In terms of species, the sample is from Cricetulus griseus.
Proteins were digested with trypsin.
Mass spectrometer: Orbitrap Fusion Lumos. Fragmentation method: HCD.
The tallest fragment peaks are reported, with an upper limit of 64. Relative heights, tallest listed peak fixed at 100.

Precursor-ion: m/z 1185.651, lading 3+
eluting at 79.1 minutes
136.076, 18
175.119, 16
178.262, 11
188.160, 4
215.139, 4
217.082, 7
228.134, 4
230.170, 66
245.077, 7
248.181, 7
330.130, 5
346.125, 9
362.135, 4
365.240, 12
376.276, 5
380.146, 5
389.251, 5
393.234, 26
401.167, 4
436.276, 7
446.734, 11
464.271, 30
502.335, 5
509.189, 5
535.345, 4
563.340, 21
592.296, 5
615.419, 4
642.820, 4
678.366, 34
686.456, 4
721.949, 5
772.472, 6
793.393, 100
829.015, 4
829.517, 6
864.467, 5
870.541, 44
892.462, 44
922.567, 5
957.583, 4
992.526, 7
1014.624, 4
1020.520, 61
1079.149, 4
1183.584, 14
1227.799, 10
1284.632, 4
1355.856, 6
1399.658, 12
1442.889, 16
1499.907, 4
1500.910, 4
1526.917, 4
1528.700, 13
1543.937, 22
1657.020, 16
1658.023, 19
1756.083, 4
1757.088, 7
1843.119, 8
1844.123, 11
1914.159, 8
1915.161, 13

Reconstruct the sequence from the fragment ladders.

Precursor neutral mass is 3553.931 Da (m/z 1185.651, charge state 3+).

y ions in order from the C-terminus, measured from water plus a proton (19.018):
y1 175.119: +156.101 = R
y3 389.251: +214.132 = perhaps L/I + T (order unknown)
y4 502.335: +113.084 = L/I
y5 615.419: +113.084 = L/I
y6 686.456: +71.037 = A
y8 870.541: +184.085 = perhaps P + S (order unknown)
y9 1227.799: +357.258 = K(+229.16)
y10 1355.856: +128.057 = Q
y11 1442.889: +87.033 = S
y12 1543.937: +101.048 = T
y13 1657.020: +113.083 = L/I
y14 1756.083: +99.063 = V
y15 1843.119: +87.036 = S
y16 1914.159: +71.040 = A
From the last y ion up to MH+: 1640.78 = a stretch that the mass alone does not identify

Starting from a proton (1.007), the b series reads from the N-terminus:
b1 393.234: +392.227 = Y with the terminal +229.16
b2 464.271: +71.037 = A
b3 563.340: +99.069 = V
b4 678.366: +115.026 = D
b5 793.393: +115.027 = D
b6 892.462: +99.069 = V
b7 1020.520: +128.058 = Q
b8 1183.584: +163.064 = Y
b9 1284.632: +101.048 = T
b10 1399.658: +115.026 = D
b11 1528.700: +129.042 = E

Given the precursor mass, the b ion at 1528.700 and the y ion at 1914.159 break bonds that are 113.09 apart: L/I

These steps get as far as [TMT6plex]-YAVDDVQYTDELASVLTSQK[TMT6plex]<184.085>ALL<214.132>R, leaving the gaps open. Each L may be isoleucine.

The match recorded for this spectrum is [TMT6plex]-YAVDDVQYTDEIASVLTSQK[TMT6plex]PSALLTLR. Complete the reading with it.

The gap of 184.085 is PS, calculated 184.085.
The gap of 214.132 is TL, calculated 214.132.
Whole peptide: calculated 3553.929 Da, measured 3553.931.

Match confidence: 99%
Peak assignments:
- 175.12: y1
- 389.25: y3
- 502.34: y4
- 615.42: y5
- 686.46: y6
- 870.54: y8
- 1227.80: y9
- 1355.86: y10
- 1442.89: y11
- 721.95: y11++
- 1543.94: y12
- 772.47: y12++
- 1657.02: y13
- 829.02: y13++
- 1756.08: y14
- 1843.12: y15
- 1914.16: y16
- 957.58: y16++
- 393.23: b1
- 464.27: b2
- 563.34: b3
- 678.37: b4
- 793.39: b5
- 892.46: b6
- 1020.52: b7
- 1183.58: b8
- 1284.63: b9
- 1399.66: b10
- 1528.70: b11
- 1526.92: y12-NH3
- 365.24: a1
- 436.28: a2
- 535.35: a3
- 864.47: a6
- 992.53: a7
- 215.14: int(LT)
- 217.08: int(TD)
- 228.13: int(VQ)
- 245.08: int(DE)
- 330.13: int(VDD)
- 346.13: int(TDE)
- 362.14: int(YTD-H2O)
- 380.15: int(YTD)
- 401.17: int(AVDD)
- 509.19: int(YTDE)
- 136.08: imm. Y
- 230.17: tag ion
- 829.52: y13++ 13C
- 1658.02: y13 13C
- 1757.09: y14 13C
- 1844.12: y15 13C
- 1915.16: y16 13C